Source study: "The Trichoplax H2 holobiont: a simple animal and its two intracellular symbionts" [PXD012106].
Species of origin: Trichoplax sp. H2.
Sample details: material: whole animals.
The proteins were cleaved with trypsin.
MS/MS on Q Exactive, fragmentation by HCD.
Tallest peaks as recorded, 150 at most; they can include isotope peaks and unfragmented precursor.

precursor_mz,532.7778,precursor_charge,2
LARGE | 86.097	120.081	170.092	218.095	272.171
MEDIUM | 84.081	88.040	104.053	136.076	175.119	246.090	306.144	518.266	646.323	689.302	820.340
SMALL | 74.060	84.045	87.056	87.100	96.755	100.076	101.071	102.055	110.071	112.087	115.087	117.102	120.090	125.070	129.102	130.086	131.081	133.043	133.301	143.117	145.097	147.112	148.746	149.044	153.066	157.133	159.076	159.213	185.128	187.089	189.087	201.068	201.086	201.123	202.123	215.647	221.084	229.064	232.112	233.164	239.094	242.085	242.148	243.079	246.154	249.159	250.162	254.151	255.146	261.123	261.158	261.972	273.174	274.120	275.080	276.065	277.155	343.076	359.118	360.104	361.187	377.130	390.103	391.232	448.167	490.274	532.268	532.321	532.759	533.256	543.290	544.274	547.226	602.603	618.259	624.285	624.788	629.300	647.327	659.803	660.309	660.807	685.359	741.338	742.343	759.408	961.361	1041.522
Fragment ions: [(175.119, "y1"), (246.154, "y2"), (518.266, "y5"), (646.323, "y6"), (759.408, "y7"), (159.076, "b2"), (306.144, "b3"), (629.300, "y6-NH3"), (74.060, "a1"), (131.081, "a2"), (84.045, "imm. Q-NH3"), (86.097, "imm. L/I"), (101.071, "imm. Q"), (112.087, "imm. R-NH3"), (120.081, "imm. F"), (87.100, "imm. L/I iso1"), (647.327, "y6 iso1")]
Ranked matches:
* TGFIQGSQAR | very high
Mods: none | Monoisotopic mass: 1063.5411 Da | Mass error: -0.0 ppm | Explained intensity: 28% | Observed mass: 1063.541 Da
Further peaks fit a co-eluting peptide: NMMAAC[Carbamidomethyl]DPR [z=2] - b2 246.090, y2 272.171, b3 377.130, b4 448.167, y4 547.226, y6 689.302, y7 820.340